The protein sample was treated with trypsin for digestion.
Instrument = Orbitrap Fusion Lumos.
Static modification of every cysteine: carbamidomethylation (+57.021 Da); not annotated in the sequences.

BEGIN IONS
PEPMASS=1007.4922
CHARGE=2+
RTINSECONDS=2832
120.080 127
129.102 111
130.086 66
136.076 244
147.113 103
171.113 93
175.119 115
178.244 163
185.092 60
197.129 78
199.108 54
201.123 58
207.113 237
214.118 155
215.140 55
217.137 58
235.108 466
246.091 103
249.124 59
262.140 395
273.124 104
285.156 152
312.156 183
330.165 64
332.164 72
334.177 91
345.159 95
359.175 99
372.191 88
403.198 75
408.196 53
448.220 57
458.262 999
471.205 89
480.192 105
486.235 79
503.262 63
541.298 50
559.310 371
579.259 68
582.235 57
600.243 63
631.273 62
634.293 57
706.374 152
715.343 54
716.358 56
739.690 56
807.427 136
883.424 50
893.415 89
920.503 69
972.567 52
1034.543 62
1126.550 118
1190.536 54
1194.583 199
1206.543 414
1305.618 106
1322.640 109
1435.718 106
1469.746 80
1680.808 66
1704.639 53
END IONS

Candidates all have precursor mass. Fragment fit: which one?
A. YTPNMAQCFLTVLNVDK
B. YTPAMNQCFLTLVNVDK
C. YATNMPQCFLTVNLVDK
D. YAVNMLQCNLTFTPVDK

The peptide is YAVNMLQCNLTFTPVDK (D). Counting the matched b and y ions gives 2 for A, 2 for B, 3 for C and 16 for D.

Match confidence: high, 99%
Peaks accounted for:
120.080 F immonium
129.102 y1-H2O+
130.086 y1-NH3+
136.076 Y immonium
147.113 y1+
171.113 internal-AV
197.129 internal-PV
199.108 internal-TP
207.113 a2+
214.118 internal-VN
215.140 internal-LT
235.108 b2+
246.091 internal-NM
249.124 internal-TF
262.140 y2+
285.156 internal-AVN
312.156 internal-PVD
334.177 b3+
345.159 internal-VNM
359.175 internal-NML
448.220 b4+
458.262 y4+
541.298 y5-H2O+
559.310 y5+
579.259 b5+
706.374 y6+
807.427 y7+
920.503 y8+
1034.543 y9+
1190.536 b10-NH3+
1194.583 y10+
1305.618 y11-NH3+
1322.640 y11+
1435.718 y12+
1680.808 y14+